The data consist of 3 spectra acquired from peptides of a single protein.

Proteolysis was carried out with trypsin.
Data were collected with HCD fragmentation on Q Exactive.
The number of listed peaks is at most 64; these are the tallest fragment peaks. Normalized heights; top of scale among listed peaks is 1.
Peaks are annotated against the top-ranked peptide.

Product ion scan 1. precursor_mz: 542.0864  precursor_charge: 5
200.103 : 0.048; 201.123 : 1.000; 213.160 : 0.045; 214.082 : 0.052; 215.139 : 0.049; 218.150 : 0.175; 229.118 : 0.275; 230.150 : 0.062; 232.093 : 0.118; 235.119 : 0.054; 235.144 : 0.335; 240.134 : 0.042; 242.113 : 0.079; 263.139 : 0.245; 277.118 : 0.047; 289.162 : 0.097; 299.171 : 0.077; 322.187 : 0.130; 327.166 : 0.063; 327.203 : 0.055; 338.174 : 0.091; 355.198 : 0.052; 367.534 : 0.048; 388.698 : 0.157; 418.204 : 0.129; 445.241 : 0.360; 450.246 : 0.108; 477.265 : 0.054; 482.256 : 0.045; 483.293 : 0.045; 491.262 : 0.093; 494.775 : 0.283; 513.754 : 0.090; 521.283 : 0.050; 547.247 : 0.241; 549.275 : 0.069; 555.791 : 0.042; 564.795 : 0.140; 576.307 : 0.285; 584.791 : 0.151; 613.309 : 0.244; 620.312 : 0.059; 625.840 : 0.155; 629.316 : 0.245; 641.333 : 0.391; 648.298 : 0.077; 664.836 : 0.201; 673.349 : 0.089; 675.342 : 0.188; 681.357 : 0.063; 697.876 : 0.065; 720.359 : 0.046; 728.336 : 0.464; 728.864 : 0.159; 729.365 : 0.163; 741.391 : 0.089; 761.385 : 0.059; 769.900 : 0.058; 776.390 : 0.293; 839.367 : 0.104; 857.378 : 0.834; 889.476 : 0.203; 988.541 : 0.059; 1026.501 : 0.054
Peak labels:
242.113 b3
289.162 y3
299.171 int(AQV)
327.203 a4
338.174 y6 2+
355.198 b4
388.698 y7 2+
418.204 y4
445.241 y8 2+
482.256 b9-H2O 2+
483.293 b5
491.262 b9 2+
494.775 y9 2+
547.247 y5
555.791 b10-H2O 2+
564.795 b10 2+
576.307 y10 2+
620.312 b11-H2O 2+
625.840 y11 2+
629.316 b11 2+
664.836 b12 2+
675.342 y6
681.357 y12-NH3 2+
728.864 b13 2+
729.365 b13 2+ 13C
776.390 y7
889.476 y8
988.541 y9
Sequence: PGSIKPHTYFEAQVYVLTKEEGGR - 99%

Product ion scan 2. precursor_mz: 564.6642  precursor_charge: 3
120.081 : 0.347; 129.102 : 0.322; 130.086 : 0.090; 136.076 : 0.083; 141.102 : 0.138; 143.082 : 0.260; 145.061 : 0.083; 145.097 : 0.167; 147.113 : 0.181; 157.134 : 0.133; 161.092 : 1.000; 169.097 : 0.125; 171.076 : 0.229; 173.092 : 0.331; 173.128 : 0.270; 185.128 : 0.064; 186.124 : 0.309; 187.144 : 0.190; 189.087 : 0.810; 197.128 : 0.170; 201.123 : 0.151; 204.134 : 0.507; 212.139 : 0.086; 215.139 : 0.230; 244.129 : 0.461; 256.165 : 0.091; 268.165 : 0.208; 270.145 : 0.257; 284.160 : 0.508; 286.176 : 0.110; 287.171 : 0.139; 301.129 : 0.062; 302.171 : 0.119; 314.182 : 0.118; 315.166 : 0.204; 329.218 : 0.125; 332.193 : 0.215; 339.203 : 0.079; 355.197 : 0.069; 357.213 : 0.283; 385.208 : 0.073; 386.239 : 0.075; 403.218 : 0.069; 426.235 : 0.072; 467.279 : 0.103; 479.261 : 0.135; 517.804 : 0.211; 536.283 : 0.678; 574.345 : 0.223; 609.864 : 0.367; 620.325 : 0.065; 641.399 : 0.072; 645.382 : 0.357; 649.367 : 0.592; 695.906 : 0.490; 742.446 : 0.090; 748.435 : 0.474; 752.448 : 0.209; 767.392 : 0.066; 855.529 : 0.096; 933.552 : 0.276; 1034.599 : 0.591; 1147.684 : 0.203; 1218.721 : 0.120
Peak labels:
120.081 F immonium
129.102 y1-H2O
130.086 y1-NH3
143.082 int(AA)
145.097 int(TA-CO)
147.113 y1
157.134 int(AI-CO)
161.092 a2
171.076 b2-H2O
173.092 int(TA)
173.128 int(SL-CO)
185.128 int(AI)
186.124 y2-H2O
187.144 int(LT-CO)
189.087 b2
197.128 int(LT-H2O)
201.123 int(SL)
204.134 y2
215.139 int(LT)
244.129 int(TAA)
256.165 int(AAI)
268.165 int(LTA-H2O)
284.160 b3-H2O
286.176 int(LTA)
287.171 int(TK(+57.02))
302.171 b3
314.182 y3-H2O
315.166 y3-NH3
332.193 y3
357.213 int(LTAA)
385.208 b4-H2O
386.239 int(TK(+57.02)V)
403.218 b4
467.279 y8 2+
479.261 y4
517.804 y9 2+
536.283 y5
574.345 y10 2+
609.864 y11 2+
645.382 y12 2+
649.367 y6
695.906 y13 2+
748.435 y7
752.448 y14 2+
933.552 y8
1034.599 y9
1147.684 y10
1218.721 y11
Sequence: TSLTAAITK(+57.02)VLGFQGK - 90%

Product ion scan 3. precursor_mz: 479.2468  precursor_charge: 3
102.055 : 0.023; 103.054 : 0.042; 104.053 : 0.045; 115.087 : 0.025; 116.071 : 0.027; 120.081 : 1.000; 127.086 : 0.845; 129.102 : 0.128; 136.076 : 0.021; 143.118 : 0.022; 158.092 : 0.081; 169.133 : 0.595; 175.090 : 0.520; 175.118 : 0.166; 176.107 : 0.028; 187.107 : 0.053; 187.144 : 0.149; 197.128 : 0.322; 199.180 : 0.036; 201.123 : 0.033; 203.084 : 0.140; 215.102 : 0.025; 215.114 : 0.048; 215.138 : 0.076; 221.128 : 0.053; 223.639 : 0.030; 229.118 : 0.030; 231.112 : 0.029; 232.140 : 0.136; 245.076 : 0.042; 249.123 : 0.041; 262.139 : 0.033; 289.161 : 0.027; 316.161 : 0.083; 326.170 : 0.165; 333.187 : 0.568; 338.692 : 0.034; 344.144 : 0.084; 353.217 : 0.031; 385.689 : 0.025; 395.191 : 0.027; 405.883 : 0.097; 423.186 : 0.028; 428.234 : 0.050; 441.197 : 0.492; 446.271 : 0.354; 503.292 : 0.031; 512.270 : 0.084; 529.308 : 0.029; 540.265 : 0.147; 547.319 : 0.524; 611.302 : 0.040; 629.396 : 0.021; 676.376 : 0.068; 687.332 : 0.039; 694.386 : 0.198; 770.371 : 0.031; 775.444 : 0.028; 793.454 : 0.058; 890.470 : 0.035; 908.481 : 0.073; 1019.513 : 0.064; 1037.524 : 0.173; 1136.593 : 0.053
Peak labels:
102.055 E immonium
104.053 M immonium
120.081 F immonium
158.092 y1-NH3
169.133 int(PV-CO)
175.090 a2
175.118 y1
187.107 int(DV-CO)
187.144 int(TI-CO)
197.128 int(PV)
201.123 int(VE-CO)
203.084 b2
215.102 int(DV)
215.114 y2-NH3
215.138 int(TI)
221.128 int(FT-CO)
223.639 y4 2+
229.118 int(VE)
231.112 int(FT-H2O)
232.140 y2
245.076 int(ED)
249.123 int(FT)
316.161 y3-NH3
326.170 int(PVE)
333.187 y3
338.692 y6-H2O 2+
344.144 int(VED)
441.197 int(PVED)
446.271 y4
529.308 y5-H2O
540.265 int(PVEDV)
547.319 y5
676.376 y6-H2O
687.332 int(PVEDVF)
694.386 y6
775.444 y7-H2O
793.454 y7
890.470 y8-H2O
908.481 y8
1019.513 y9-H2O
1037.524 y9
1136.593 y10
Sequence: AMPVEDVFTITGR - 99%

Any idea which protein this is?
Elongation factor Tu (tuf, A3DJ00, Acetivibrio thermocellus).

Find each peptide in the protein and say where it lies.
TSLTAAITKVLGFQGK (26-41), AMPVEDVFTITGR (217-229), PGSIKPHTYFEAQVYVLTKEEGGR (302-325).

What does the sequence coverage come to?
Residue count: 53 covered of 400 total (13%).